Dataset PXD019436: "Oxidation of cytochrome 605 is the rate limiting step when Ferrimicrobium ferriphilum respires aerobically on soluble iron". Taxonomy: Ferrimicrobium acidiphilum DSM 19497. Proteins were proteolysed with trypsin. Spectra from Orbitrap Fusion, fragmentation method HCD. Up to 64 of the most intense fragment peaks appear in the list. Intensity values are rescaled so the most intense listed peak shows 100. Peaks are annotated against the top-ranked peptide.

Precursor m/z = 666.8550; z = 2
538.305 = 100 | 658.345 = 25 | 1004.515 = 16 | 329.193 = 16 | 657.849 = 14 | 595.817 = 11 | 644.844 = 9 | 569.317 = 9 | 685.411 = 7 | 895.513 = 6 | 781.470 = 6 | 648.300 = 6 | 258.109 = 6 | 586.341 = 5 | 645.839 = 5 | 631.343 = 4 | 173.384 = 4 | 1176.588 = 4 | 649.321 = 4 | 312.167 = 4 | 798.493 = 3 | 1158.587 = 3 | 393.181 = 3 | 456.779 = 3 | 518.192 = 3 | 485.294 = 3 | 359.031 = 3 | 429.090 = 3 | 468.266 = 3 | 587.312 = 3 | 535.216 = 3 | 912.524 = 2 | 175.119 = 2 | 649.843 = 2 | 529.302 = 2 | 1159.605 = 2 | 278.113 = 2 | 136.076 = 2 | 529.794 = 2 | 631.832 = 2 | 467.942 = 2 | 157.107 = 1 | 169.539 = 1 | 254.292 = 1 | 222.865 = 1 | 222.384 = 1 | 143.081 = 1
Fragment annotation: y9++ (538.31); precursor-NH3++ (658.35); b9+ (1004.52); y3+ (329.19); precursor-H2O++ (657.85); y10++ (595.82); y5-NH3+ (569.32); y6+ (685.41); y8-NH3+ (895.51); y7-NH3+ (781.47); b6+ (648.30); b3+ (258.11); y5+ (586.34); y11++ (631.34); y3-NH3+ (312.17); y7+ (798.49); b11+ (1158.59); b5-NH3+ (518.19); y4+ (485.29); y4-NH3+ (468.27); b5+ (535.22); y1+ (175.12); y9-H2O++ (529.30); internal YN (278.11); imm(Y) (136.08); y9-NH3++ (529.79); y1-H2O+ (157.11); b2+ (143.08)
Proposed peptide: AADYNLVTRPGR, high
Mass error: +0.6 ppm; Matched intensity: 83%; Source protein: Cytochrome bc1 complex Rieske iron-sulfur subunit (aioB, A0A0D8FXA0); Protein positions: 197-208; Residues the ladder does not order: Y4-N5, P10-G11